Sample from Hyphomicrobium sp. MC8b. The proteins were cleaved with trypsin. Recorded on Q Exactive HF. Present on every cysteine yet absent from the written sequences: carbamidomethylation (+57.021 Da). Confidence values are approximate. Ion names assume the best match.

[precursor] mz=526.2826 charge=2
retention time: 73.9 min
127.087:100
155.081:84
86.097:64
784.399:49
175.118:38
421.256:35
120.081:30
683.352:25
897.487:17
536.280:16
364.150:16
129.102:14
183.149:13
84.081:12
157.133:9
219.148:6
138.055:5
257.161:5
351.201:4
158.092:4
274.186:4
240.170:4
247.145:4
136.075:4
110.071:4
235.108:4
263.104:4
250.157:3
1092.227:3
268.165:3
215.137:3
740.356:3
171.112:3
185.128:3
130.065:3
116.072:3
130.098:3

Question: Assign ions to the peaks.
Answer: 86.097 = imm. L/I, 120.081 = imm. F, 127.087 = a2, 155.081 = b2, 158.092 = y1-NH3, 175.118 = y1, 215.137 = LT internal, 219.148 = FV-CO internal, 235.108 = FD-CO internal, 240.170 = a3, 247.145 = FV internal, 250.157 = b3-H2O, 257.161 = y2-NH3, 263.104 = FD internal, 268.165 = b3, 274.186 = y2, 351.201 = b4-H2O, 364.150 = TFD internal, 421.256 = y3, 536.280 = y4, 683.352 = y5, 784.399 = y6, 897.487 = y7

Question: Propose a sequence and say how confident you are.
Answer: GPLTFDFVR 99%

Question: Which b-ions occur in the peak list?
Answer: b2 and b3.

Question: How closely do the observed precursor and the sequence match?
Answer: The m/z should be 526.2822 in theory, so the error is +0.8 ppm.

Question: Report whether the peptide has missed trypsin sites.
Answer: None were missed.

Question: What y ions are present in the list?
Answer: y1, y2, y3, y4, y5, y6 and y7.